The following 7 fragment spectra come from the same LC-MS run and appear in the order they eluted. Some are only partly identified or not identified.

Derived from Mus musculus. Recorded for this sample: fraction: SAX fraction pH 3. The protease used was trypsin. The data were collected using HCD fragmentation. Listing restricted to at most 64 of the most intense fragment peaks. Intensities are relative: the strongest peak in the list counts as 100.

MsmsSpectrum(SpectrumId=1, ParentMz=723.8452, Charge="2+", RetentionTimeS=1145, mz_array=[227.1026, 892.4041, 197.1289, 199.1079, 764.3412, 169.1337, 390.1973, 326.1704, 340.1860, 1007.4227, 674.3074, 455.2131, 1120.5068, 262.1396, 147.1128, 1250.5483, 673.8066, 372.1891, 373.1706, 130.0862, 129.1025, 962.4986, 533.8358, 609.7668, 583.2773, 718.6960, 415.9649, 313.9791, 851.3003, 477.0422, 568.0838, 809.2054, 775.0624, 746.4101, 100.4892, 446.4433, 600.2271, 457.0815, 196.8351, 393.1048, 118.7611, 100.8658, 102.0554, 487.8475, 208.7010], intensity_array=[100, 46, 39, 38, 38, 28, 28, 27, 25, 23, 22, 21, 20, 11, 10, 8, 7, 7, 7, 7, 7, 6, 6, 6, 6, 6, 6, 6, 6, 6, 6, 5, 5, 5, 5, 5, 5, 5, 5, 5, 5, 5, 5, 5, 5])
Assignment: VPELDGAGSTEQDK picked at isotope +1 (confidence 99%)
Formula: C59H96N16O26
Bond coverage: 9 of 13
Annotation:
m/z 102.0554: E immonium
m/z 129.1025: y1-H2O
m/z 130.0862: y1-NH3
m/z 147.1128: y1
m/z 169.1337: a2
m/z 197.1289: b2
m/z 199.1079: internal PE-CO
m/z 227.1026: internal PE
m/z 262.1396: y2
m/z 326.1704: b3
m/z 340.1860: internal PEL
m/z 372.1891: y3-H2O
m/z 373.1706: y3-NH3
m/z 390.1973: y3
m/z 455.2131: internal PELD
m/z 673.8066: y13^2+
m/z 674.3074: y13^2+ iso1
m/z 764.3412: y7
m/z 892.4041: y9
m/z 1007.4227: y10
m/z 1120.5068: y11

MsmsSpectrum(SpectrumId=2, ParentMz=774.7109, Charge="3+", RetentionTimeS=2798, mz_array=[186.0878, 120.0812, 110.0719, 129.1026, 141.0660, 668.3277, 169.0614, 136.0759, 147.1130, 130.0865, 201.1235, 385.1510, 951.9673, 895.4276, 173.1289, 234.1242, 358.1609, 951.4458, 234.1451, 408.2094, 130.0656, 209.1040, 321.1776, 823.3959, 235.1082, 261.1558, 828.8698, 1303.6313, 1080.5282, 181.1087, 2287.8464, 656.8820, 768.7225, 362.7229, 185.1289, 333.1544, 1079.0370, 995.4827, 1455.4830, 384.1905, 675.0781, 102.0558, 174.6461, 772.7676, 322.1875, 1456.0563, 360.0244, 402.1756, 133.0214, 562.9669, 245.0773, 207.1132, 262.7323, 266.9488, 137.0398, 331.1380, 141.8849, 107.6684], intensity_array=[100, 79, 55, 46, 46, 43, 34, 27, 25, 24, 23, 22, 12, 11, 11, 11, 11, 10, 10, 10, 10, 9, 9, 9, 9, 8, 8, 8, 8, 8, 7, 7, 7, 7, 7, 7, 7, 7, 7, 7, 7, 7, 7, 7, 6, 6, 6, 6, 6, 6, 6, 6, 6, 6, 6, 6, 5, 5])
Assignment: ANFSLEDIQHSKGPEPYSSSK picked at isotope +1 (confidence 45%); alternatively ANFSLEDIQ(+0.98)HSKGPEPYSSSK (confidence 40%)
Annotation (top candidate):
m/z 102.0558: E immonium
m/z 110.0719: H immonium
m/z 120.0812: F immonium
m/z 129.1026: y1-H2O
m/z 130.0865: y1-NH3
m/z 136.0759: Y immonium
m/z 147.1130: y1
m/z 169.0614: b2-NH3
m/z 173.1289: internal SL-CO
m/z 186.0878: b2
m/z 201.1235: internal SL
m/z 207.1132: internal FS-CO
m/z 234.1451: y2
m/z 235.1082: internal FS
m/z 245.0773: internal ED
m/z 321.1776: y3
m/z 333.1544: b3
m/z 358.1609: internal LED
m/z 402.1756: b4-H2O
m/z 408.2094: y4
m/z 668.3277: y6
m/z 951.4458: y9
m/z 1303.6313: y12

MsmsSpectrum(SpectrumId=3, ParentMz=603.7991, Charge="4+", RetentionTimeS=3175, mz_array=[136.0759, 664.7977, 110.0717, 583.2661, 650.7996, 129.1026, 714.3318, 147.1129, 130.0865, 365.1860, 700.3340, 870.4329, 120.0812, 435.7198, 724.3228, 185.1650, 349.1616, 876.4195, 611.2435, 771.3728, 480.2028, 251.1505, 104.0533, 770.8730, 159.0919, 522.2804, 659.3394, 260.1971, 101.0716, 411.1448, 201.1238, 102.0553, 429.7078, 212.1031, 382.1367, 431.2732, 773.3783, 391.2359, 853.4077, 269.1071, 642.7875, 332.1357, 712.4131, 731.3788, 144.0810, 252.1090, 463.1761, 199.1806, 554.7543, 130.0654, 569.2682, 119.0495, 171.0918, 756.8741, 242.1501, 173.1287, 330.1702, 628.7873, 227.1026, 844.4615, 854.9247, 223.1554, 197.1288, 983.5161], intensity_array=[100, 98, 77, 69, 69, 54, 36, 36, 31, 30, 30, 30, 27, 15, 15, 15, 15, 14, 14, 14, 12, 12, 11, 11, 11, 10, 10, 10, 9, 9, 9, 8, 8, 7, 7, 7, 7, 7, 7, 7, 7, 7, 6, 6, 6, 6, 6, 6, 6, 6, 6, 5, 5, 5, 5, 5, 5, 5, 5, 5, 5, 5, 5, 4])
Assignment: TARREDESYGYVLPNHMMLK picked at isotope +2 (confidence 99%)
Formula: C104H164N30O32S2
Bond coverage: 13 of 19
Annotation:
m/z 102.0553: E immonium
m/z 104.0533: M immonium
m/z 110.0717: H immonium
m/z 129.1026: y1-H2O
m/z 130.0865: y1-NH3
m/z 136.0759: Y immonium
m/z 147.1129: y1
m/z 212.1031: internal PN
m/z 252.1090: internal NH
m/z 260.1971: y2
m/z 269.1071: internal HM
m/z 330.1702: y5^2+
m/z 349.1616: internal PNH
m/z 365.1860: b6^2+
m/z 391.2359: y3
m/z 429.7078: b7^2+
m/z 435.7198: y7^2+
m/z 480.2028: internal PNHM
m/z 522.2804: y4
m/z 554.7543: b9^2+
m/z 583.2661: b10^2+
m/z 611.2435: internal PNHMM
m/z 659.3394: y5
m/z 664.7977: b11^2+
m/z 714.3318: b12^2+
m/z 724.3228: internal PNHMML
m/z 770.8730: b13^2+
m/z 771.3728: b13^2+ iso1
m/z 773.3783: y6
m/z 853.4077: y7-NH3
m/z 870.4329: y7
m/z 876.4195: b15^2+
m/z 983.5161: y8

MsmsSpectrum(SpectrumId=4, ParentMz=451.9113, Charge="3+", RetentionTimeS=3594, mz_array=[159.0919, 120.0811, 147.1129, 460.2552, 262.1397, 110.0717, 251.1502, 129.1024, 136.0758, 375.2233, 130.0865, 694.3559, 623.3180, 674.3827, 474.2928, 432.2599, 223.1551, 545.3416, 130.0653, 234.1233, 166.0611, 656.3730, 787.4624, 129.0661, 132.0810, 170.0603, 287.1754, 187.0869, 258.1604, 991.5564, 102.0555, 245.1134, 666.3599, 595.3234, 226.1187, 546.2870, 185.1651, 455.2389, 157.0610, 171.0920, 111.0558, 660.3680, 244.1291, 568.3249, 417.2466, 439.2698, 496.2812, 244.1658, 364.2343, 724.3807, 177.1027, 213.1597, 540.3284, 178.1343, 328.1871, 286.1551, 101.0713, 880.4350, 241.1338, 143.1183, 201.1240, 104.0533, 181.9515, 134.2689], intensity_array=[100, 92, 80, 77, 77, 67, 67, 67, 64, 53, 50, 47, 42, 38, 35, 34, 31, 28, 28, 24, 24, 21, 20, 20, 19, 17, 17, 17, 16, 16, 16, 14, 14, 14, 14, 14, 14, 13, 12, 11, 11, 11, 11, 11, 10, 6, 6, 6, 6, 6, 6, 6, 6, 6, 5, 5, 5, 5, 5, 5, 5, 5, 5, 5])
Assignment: LASM(+15.99)FLELREK picked at isotope +1 (confidence 85%)
Formula: C60H101N15O18S
Bond coverage: 5 of 10
Annotation:
m/z 102.0555: E immonium
m/z 104.0533: M immonium
m/z 120.0811: F immonium
m/z 129.1024: y1-H2O
m/z 130.0865: y1-NH3
m/z 147.1129: y1
m/z 244.1658: a3
m/z 432.2599: y3
m/z 545.3416: y4
m/z 656.3730: y5-H2O
m/z 674.3827: y5
m/z 787.4624: y6

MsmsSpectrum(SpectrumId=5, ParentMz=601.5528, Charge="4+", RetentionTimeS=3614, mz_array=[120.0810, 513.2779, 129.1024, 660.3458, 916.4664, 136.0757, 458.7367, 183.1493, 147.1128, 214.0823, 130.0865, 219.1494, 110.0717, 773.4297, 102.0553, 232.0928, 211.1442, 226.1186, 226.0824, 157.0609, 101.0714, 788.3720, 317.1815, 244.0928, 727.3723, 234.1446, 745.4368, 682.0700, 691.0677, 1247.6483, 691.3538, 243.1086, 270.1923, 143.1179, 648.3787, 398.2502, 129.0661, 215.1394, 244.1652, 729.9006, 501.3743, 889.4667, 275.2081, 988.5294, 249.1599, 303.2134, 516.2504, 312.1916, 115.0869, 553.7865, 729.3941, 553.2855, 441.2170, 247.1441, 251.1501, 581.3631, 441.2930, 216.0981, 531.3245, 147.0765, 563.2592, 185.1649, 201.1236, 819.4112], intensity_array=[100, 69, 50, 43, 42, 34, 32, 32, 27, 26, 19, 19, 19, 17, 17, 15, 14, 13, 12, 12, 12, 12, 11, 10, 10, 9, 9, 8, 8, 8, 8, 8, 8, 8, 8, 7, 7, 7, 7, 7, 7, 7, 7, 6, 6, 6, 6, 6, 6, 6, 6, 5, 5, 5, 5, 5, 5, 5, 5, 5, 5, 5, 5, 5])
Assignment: RIQDFLNQNELDPQC(+57.02)VERK picked at isotope +1 (confidence 95%)
Formula: C101H164N32O34S
Bond coverage: 12 of 18
Annotation:
m/z 101.0714: Q immonium
m/z 102.0553: E immonium
m/z 120.0810: F immonium
m/z 129.1024: y1-H2O
m/z 130.0865: y1-NH3
m/z 147.1128: y1
m/z 216.0981: internal QD-CO
m/z 226.1186: internal PQ
m/z 243.1086: internal NQ
m/z 244.0928: internal QD
m/z 270.1923: b2
m/z 303.2134: y2
m/z 398.2502: b3
m/z 458.7367: y7^2+
m/z 513.2779: b4
m/z 516.2504: y8^2+
m/z 531.3245: y4
m/z 660.3458: b5
m/z 691.3538: y5
m/z 745.4368: a6
m/z 773.4297: b6
m/z 819.4112: y6
m/z 916.4664: y7

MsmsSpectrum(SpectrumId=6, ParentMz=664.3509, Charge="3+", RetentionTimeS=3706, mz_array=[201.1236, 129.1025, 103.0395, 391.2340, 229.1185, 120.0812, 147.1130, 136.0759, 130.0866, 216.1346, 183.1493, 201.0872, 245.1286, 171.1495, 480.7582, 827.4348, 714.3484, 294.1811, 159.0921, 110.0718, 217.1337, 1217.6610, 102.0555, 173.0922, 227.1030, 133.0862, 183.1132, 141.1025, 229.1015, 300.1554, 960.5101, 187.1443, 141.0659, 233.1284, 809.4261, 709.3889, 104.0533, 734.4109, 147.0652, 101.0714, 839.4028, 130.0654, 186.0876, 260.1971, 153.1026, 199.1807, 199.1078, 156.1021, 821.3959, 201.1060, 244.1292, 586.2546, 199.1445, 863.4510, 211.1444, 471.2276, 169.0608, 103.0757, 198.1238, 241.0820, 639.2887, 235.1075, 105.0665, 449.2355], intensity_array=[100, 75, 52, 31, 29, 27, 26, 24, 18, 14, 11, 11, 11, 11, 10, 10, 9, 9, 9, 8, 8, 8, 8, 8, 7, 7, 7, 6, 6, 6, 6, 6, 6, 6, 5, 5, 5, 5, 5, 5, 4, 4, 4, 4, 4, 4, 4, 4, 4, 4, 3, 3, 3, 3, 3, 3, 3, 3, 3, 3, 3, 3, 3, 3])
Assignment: DLAEESKPMIEDKIPFK picked at isotope +1 (confidence 60%)
Annotation:
m/z 102.0555: E immonium
m/z 104.0533: M immonium
m/z 120.0812: F immonium
m/z 129.1025: y1-H2O
m/z 130.0866: y1-NH3
m/z 147.1130: y1
m/z 201.1236: a2
m/z 229.1185: b2
m/z 294.1811: y2
m/z 300.1554: b3
m/z 391.2340: y3
m/z 471.2276: internal PMIE
m/z 586.2546: internal PMIED
m/z 714.3484: internal PMIEDK
m/z 1217.6610: y10

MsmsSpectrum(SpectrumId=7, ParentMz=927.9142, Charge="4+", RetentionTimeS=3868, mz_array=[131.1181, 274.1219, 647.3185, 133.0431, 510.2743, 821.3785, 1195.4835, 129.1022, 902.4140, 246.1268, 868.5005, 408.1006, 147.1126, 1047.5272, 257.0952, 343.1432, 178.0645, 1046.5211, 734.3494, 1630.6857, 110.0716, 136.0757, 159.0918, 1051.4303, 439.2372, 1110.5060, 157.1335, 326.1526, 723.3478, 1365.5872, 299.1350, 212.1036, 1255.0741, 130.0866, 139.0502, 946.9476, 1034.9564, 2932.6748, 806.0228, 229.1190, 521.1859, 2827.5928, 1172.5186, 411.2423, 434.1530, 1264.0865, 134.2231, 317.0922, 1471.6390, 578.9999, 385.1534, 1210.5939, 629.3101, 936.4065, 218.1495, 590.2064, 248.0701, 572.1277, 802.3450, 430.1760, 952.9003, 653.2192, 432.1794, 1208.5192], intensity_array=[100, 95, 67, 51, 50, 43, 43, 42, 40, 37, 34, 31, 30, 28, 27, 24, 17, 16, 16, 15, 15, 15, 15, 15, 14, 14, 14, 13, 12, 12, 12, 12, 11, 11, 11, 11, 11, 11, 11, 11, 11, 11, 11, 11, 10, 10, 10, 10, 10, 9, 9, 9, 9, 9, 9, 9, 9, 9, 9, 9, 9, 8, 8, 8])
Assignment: LC(+57.02)C(+57.02)SC(+57.02)ISWNPSSSRAHPPMIAVGSDDSSPNSMAK picked at isotope +2 (confidence 80%); alternatively LC(+57.02)C(+57.02)SC(+57.02)ISWN(+0.98)PSSSRAHPPMIAVGSDDSSPNSMAK picked at isotope +1 (confidence 10%)
Annotation (top candidate):
m/z 110.0716: H immonium
m/z 129.1022: y1-H2O
m/z 130.0866: y1-NH3
m/z 133.0431: C(cam) immonium
m/z 147.1126: y1
m/z 159.0918: W immonium
m/z 218.1495: y2
m/z 246.1268: a2
m/z 274.1219: b2
m/z 299.1350: internal NPS
m/z 326.1526: internal PPM
m/z 408.1006: internal C(+57.02)C(+57.02)S
m/z 430.1760: internal PNSM
m/z 434.1530: b3
m/z 439.2372: internal PPMI
m/z 510.2743: internal PPMIA
m/z 521.1859: b4
m/z 629.3101: y6-H2O
m/z 647.3185: y6
m/z 723.3478: y21^3+
m/z 734.3494: y7
m/z 821.3785: y8
m/z 902.4140: y18^2+
m/z 936.4065: y9
m/z 1051.4303: y10
m/z 1195.4835: y12
m/z 1255.0741: y25-NH3^2+
m/z 1365.5872: y14